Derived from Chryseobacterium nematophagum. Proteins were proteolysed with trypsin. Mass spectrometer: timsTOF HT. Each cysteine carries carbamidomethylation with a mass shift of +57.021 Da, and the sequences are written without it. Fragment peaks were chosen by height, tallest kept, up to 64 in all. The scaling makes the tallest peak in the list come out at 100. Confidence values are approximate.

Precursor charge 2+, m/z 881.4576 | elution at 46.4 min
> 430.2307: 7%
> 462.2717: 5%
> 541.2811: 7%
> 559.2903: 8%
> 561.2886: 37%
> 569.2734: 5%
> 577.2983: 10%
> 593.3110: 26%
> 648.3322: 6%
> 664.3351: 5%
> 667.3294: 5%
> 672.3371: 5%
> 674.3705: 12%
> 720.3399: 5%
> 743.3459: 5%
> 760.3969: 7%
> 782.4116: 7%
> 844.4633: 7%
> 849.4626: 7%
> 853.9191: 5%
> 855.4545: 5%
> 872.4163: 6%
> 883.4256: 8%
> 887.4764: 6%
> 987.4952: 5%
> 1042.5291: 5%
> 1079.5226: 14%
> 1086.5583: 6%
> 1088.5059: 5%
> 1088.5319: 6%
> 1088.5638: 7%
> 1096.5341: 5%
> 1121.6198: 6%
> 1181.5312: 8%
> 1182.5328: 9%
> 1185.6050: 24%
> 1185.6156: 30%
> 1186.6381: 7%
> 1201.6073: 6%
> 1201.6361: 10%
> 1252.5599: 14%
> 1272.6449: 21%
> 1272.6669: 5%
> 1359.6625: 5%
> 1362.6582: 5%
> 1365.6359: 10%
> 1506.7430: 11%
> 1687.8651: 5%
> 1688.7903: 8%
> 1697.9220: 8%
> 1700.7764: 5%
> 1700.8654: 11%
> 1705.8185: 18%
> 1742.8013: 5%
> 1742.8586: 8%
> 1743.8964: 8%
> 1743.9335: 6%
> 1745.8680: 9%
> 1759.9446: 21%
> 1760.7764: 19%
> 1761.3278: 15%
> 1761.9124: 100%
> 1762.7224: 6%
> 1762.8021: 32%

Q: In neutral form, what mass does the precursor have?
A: The neutral mass is 1760.901 Da, from (m/z − 1.00728) × 2.

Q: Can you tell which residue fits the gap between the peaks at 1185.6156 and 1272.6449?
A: Peak-to-peak difference 87.0293; matches serine (S), residue mass 87.0320.

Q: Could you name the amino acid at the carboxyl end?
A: Lysine, K.

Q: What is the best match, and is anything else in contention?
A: VGVFSSPPM(+15.99)GLLPQ(+0.98)TSK
Estimated confidence: probable, 90%

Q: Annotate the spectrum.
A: 559.2903 [b6-H2O] | 561.2886 [y5] | 577.2983 [b6] | 593.3110 [y11²⁺] | 674.3705 [y6] | 844.4633 [y8] | 849.4626 [precursor-CH4SO²⁺] | 1088.5319 [b11] | 1088.5638 [y10] | 1121.6198 [y11-CH4SO] | 1185.6156 [y11] | 1201.6361 [b12] | 1272.6449 [y12] | 1359.6625 [y13] | 1506.7430 [y14] | 1761.9124 [precursor]

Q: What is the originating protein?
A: DUF3324 domain-containing protein (D1632_18080, A0A3M7L871), residues 211 to 227.

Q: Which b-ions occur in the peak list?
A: b6, b11 and b12.

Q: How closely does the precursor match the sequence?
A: Taking 881.4582 as the calculated m/z, the error equals -0.7 ppm.